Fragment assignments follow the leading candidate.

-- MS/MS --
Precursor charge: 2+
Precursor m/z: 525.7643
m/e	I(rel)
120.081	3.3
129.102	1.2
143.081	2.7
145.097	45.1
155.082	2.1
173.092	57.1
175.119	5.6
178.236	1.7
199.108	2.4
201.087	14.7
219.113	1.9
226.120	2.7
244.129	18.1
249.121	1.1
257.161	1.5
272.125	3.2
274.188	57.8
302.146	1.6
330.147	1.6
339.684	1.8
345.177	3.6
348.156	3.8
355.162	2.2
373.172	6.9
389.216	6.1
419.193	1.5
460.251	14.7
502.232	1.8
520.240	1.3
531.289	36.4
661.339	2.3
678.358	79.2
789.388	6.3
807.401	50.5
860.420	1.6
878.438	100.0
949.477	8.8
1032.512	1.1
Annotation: 175.119 -> y1 +R, 274.188 -> y2 +V, 389.216 -> y3 +D, 460.251 -> y4 +A, 531.289 -> y5 +A, 678.358 -> y6 +F, 339.684 -> y6^2, 807.401 -> y7 +E, 878.438 -> y8 +A, 949.477 -> y9 +A, 173.092 -> b2 +TA, 244.129 -> b3 +A, 373.172 -> b4 +E, 520.240 -> b5 +F, 257.161 -> y2-NH3, 789.388 -> y7-H2O, 860.420 -> y8-H2O, 155.082 -> b2-H2O, 226.120 -> b3-H2O, 355.162 -> b4-H2O, 502.232 -> b5-H2O, 145.097 -> a2, 345.177 -> a4, 143.081 -> internal AA, 201.087 -> internal AE, 219.113 -> internal FA, 272.125 -> internal AAE, 330.147 -> internal AEF-H2O, 348.156 -> internal AEF, 419.193 -> internal AAEF, 120.081 -> imm. F
Rank 1: TAAEFAADVR (prob. 99%)
Modified residues: none
Chemical formula: C45H71N13O16
Calculated mass: 1049.5142 Da
Error: -0.1 ppm
Intensity explained: 98%
Cleavages seen: 9 of 9
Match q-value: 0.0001
Protein's organism: Trichoplusia ni

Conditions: The study's record names Spodoptera frugiperda and Trichoplusia ni. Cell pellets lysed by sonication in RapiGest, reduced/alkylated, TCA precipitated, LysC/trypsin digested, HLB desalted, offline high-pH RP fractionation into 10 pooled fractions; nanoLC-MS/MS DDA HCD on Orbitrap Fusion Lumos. Recorded for this sample: strain: High Five; material: cells; extract: tryptic peptides, high pH reversed-phase prefractionated; method: MaxQuant Andromeda peak list, HCD FTMS. Digestion: trypsin. Multiply charged fragments may be listed at their singly charged m/z, since the data were charge-deconvoluted.